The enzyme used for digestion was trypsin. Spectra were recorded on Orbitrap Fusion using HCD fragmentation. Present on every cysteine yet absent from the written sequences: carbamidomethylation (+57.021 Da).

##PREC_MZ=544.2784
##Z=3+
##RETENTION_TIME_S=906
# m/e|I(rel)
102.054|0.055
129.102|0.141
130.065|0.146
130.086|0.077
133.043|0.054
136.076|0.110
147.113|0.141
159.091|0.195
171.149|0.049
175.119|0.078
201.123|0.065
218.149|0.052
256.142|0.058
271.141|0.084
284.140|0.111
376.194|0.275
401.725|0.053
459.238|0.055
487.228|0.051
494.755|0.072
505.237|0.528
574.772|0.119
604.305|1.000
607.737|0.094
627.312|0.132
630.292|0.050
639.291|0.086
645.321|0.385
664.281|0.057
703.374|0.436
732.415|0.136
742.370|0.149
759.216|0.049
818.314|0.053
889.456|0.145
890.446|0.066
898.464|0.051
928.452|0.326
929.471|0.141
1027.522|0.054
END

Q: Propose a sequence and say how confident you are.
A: TK[GG]TEAPWVVESNR
Chance of being right: 0.99
Competing matches: n/a

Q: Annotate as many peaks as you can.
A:
  175.119 y1
  376.194 y3
  505.237 y4
  604.305 y5
  703.374 y6
  889.456 y7
  645.321 b5
  742.370 b6
  928.452 b7
  1027.522 b8
  487.228 y4-H2O
  627.312 b5-H2O
  284.140 int. PW
  102.054 Imm-E
  159.091 Imm-W

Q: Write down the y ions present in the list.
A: y1, y3, y4, y5, y6 and y7.

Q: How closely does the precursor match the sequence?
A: That is an error of +1.4 ppm, since the calculated m/z is 544.2776.

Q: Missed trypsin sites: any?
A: There are none.